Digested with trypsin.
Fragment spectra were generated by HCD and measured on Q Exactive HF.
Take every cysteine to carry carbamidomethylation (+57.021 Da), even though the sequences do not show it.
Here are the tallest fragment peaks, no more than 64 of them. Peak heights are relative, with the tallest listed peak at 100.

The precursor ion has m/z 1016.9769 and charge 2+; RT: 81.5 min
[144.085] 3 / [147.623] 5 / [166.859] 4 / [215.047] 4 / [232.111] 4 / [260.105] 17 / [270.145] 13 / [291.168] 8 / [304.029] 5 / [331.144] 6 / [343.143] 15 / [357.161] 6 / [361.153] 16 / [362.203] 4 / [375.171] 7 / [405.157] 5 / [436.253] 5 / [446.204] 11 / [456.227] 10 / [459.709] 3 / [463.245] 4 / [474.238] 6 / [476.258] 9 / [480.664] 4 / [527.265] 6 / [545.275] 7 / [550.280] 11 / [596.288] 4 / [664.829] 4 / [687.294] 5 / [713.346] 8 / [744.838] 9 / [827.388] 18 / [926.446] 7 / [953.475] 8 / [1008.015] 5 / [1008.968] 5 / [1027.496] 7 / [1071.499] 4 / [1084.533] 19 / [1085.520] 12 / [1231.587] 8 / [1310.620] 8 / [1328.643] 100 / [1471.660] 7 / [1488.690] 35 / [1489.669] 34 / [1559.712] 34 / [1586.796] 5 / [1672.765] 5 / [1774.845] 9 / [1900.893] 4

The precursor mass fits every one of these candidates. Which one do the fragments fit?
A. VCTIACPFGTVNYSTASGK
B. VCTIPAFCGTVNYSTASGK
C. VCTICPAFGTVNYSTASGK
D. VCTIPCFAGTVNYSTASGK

Answer: A
b and y ions with a match: 19 for A, 13 for B, 14 for C and 13 for D.

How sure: very high
Labelled peaks:
mz,ion
291.17,y3
362.20,y4
463.25,y5
550.28,y6
713.35,y7
827.39,y8
926.45,y9
1027.50,y10
1084.53,y11
1231.59,y12
1328.64,y13
664.83,y13²⁺
1488.69,y14
744.84,y14²⁺
1559.71,y15
260.11,b2
361.15,b3
474.24,b4
545.28,b5
1310.62,y13-H2O
1471.66,y14-NH3
343.14,b3-H2O
456.23,b4-H2O
527.27,b5-H2O
687.29,b6-H2O
232.11,a2
357.16,int. CTI-H2O
375.17,int. CTI
405.16,int. CPF
446.20,int. CTIA